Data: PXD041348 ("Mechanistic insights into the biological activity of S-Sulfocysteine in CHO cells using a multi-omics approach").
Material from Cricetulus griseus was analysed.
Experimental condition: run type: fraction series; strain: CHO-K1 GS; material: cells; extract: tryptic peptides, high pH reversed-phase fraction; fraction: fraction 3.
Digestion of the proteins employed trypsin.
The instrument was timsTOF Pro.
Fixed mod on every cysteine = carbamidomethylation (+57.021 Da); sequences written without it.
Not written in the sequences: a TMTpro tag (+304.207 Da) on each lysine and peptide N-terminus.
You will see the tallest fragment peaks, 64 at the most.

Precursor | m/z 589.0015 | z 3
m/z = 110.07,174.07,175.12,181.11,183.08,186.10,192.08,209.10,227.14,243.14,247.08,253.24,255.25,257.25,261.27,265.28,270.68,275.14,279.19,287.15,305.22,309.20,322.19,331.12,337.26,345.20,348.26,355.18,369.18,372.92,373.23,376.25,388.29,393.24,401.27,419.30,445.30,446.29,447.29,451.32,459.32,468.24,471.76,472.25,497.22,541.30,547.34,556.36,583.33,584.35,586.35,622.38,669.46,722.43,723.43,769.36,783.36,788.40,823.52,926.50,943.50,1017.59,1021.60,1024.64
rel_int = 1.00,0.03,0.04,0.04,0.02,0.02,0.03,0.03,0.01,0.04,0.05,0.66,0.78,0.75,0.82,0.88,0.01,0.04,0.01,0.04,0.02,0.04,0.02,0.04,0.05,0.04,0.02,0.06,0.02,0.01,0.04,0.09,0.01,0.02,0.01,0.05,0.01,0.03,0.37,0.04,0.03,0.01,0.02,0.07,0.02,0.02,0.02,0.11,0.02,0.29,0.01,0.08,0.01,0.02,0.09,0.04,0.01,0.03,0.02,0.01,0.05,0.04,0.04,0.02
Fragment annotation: y(1) (451.32), y(3) (622.38), y(4) (723.43), b(1) (376.25), b(2) (447.29), b(3) (584.35), b(6) (943.50), b(6)(2+) (472.25), a(1) (348.26), a(2) (419.30), a(3) (556.36), precursor-17(3+) (583.33), int(AHL) (322.19), immonium H (110.07), cleaved tag (305.22)
Top hit: AAHLMDVTGNK
Conf.: 0.99
Chemical formula: C64[13C]14H131N17[15N]4O22S
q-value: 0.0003
Measured neutral mass: 1763.983 Da
Order not shown by the fragments: L4-D6, G9-N10